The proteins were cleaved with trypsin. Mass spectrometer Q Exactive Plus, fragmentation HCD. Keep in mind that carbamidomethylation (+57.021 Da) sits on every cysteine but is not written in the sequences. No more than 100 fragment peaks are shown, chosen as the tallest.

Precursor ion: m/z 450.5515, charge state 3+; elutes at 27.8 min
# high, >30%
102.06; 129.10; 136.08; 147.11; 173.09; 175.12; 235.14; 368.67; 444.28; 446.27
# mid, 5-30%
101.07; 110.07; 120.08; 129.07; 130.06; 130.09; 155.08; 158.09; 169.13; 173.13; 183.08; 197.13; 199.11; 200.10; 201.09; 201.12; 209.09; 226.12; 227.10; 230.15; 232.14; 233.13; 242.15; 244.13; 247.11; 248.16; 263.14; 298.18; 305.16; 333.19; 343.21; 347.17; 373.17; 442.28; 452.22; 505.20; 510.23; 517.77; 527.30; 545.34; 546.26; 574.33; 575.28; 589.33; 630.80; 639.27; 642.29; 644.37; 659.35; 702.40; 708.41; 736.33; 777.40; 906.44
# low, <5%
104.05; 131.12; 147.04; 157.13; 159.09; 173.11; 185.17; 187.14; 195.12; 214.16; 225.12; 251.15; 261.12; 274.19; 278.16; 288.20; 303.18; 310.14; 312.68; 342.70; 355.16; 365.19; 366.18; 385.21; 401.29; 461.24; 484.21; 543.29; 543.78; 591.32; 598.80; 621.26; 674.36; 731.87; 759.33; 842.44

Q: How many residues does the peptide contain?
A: It has 11 residues.

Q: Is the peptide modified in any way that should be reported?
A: Yes, the peptide has oxidation on M7.

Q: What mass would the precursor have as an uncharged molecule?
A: 1348.633 Da = 3 × (m/z − 1.00728).

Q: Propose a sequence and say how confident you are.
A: AEDKEWM[Oxidation]PVTK [almost certain, 99%]

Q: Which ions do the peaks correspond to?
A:
E immonium 102.06
M immonium 104.05
y1-H2O+ 129.10
y1-NH3+ 130.09
y1+ 147.11
W immonium 159.09
a2+ 173.09
b2-H2O+ 183.08
b2+ 201.09
y2-H2O+ 230.15
y2+ 248.16
PVT internal 298.18
EDK-H2O internal 355.16
EDK internal 373.17
y4+ 444.28
y8++ 517.77
y9-CH4SO++ 543.29
y9++ 575.28
y5+ 591.32
y10-H2O++ 630.80
b6+ 759.33
y6+ 777.40
y7-CH4SO+ 842.44
y7+ 906.44